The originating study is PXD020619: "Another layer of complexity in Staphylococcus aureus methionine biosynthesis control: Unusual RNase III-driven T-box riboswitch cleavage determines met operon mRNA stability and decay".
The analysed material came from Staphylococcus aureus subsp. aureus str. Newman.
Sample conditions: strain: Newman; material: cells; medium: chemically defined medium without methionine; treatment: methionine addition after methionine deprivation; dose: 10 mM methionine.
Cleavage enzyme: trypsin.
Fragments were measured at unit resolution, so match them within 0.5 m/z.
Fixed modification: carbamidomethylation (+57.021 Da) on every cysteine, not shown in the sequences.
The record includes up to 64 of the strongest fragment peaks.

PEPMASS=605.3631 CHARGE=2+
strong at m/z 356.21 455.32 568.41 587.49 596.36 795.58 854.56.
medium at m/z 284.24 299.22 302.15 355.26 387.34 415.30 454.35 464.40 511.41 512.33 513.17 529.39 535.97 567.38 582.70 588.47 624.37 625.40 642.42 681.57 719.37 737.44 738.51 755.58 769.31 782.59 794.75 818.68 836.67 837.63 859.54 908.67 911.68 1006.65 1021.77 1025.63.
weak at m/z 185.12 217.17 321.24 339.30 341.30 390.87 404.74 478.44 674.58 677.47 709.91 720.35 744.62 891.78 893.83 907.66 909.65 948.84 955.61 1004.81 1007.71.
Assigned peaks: y1+ (185.12); b3-H2O+ (284.24); y2+ (299.22); b3+ (302.15); y3-NH3+ (339.30); y6++ (341.30); y3+ (356.21); a4+ (387.34); b4+ (415.30); y4+ (455.32); y9++ or b5-H2O+ (511.41); b5+ (529.39); y5+ (568.41); p-H2O++ (596.36); b6-H2O+ (624.37); b6-NH3+ (625.40); b6+ (642.42); y6+ (681.57); b7-H2O+ (737.44); b7-NH3+ (738.51); b7+ (755.58); y7+ (795.58); b8-H2O+ (836.67); b8-H2O+ M+1 (837.63); b8+ (854.56); y8+ (908.67); y8+ M+1 (909.65); b9+ (911.68); y9-NH3+ (1004.81); y9+ (1021.77); b10+ (1025.63)
Candidates: {"STLINILVGNR(+10)": 0.99}
Chemical formula: C46[13C]6H94N12[15N]4O16
Protein's organism: Staphylococcus aureus
Stretches of unproven order: S1-T2